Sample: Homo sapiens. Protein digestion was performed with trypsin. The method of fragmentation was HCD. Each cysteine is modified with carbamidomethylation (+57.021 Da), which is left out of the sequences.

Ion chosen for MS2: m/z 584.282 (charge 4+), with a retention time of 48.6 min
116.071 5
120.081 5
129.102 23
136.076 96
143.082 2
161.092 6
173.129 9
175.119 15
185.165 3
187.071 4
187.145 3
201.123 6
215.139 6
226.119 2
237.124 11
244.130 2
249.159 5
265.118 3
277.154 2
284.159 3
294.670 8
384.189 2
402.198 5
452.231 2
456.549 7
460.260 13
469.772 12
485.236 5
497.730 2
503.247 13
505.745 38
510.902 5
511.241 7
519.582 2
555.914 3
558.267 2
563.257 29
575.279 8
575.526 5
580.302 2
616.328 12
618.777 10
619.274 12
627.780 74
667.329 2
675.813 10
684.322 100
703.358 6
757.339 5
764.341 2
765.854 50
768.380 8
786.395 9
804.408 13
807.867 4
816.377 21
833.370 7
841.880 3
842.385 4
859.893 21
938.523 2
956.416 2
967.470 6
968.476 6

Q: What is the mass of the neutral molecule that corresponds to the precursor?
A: 2333.099 Da. Working: subtract the proton mass 1.00728 from the m/z, then multiply by 4.

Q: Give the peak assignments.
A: y1 +R 175.119, y3 +RE 460.260, y6+++ +KFD 284.159, y7++ +C 505.745, y8++ +D 563.257, y9++ +E 627.780, y10++ +L 684.322, y10+++ 456.549, y11++ +Y 765.854, y11+++ 510.902, y12++ +T 816.377, y13++ +S 859.893, b2 +AD 187.071, b4 +KS 402.198, b5 +T 503.247, b6 +L 616.328, b7 +S 703.358, b8 +T 804.408, b9 +Y 967.470, y4-NH3 558.267, y9-H2O++ 618.777, y10-NH3++ 675.813, y11-NH3++ 757.339, y12-NH3++ 807.867, b4-H2O 384.189, b5-H2O 485.236, b8-H2O 786.395, int(LS-CO) 173.129, int(TL-CO) 187.145, int(LS) 201.123, int(TL) 215.139, int(TY-CO) 237.124, int(DK) 244.130, int(YL-CO) 249.159, int(TY) 265.118, int(YL) 277.154, imm. F 120.081, imm. Y 136.076, y11+++ iso1 511.241, y9-H2O++ iso1 619.274, b9 iso1 968.476

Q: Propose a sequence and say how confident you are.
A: ADKSTLSTYLEDCKFDRER (0.99)

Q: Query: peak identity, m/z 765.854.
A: The ion at m/z 765.854 is y11++, corresponding to the last 11 residues (YLEDCKFDRER), charge 2+.

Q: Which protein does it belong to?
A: COMM domain-containing protein 3 (COMMD3, Q9UBI1), residues 78 to 96.